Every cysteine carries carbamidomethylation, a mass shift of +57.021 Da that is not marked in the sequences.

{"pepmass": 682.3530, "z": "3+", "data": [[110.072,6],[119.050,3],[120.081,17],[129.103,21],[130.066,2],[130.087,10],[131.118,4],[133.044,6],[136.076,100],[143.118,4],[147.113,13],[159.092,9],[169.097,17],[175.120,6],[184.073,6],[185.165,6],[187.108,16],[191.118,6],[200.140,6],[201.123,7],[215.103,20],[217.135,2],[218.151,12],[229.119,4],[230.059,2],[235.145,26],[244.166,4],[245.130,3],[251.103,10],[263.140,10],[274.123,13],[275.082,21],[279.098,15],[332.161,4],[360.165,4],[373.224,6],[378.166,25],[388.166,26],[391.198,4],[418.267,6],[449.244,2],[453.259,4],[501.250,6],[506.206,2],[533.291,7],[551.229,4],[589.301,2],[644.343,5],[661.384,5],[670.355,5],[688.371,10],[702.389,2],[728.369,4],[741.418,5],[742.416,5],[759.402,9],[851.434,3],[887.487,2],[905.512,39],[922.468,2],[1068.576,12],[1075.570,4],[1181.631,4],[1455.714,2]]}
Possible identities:
#1 VDYVICNLYPFKDTVAK, 0.99
Modifications: only the fixed ones; Monoisotopic mass: 2044.0339 Da; Mass error: +1.6 ppm; Bond coverage: 10 of 16; Protein: Bifunctional purine biosynthesis protein (ad-5, Q7SDI1); Position in protein: 97-113; Species: Neurospora crassa
Explained peaks: 120.081 = imm. F | 129.103 = y1-H2O | 130.087 = y1-NH3 | 133.044 = imm. C(cam) | 136.076 = imm. Y | 147.113 = y1 | 187.108 = a2 | 200.140 = y2-H2O | 201.123 = y2-NH3 | 215.103 = b2 | 217.135 = int. PF-CO | 218.151 = y2 | 235.145 = int. YV-CO | 245.130 = int. PF | 251.103 = int. DY-CO | 263.140 = int. YV | 274.123 = int. IC | 275.082 = int. CN | 279.098 = int. DY | 373.224 = int. PFK | 378.166 = b3 | 388.166 = int. ICN | 391.198 = int. NLY | 418.267 = y4 | 453.259 = y8 2+ | 501.250 = int. ICNL | 533.291 = y5 | 551.229 = int. CNLY | 589.301 = int. PFKDT | 661.384 = y6 | 688.371 = int. PFKDTV | 728.369 = y12 2+ | 905.512 = y8 | 1068.576 = y9

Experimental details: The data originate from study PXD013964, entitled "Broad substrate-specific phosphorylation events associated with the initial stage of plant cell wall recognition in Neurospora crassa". Source organism: Neurospora crassa. The sample: strain: FGSC 2489; genotype: wild type; medium: Vogel's salts, pre-grown on 2% sucrose; treatment: D-xylose; dose: 2 mM; time: 2 minute. The peptides result from digestion with trypsin. The peptides were measured on Q Exactive.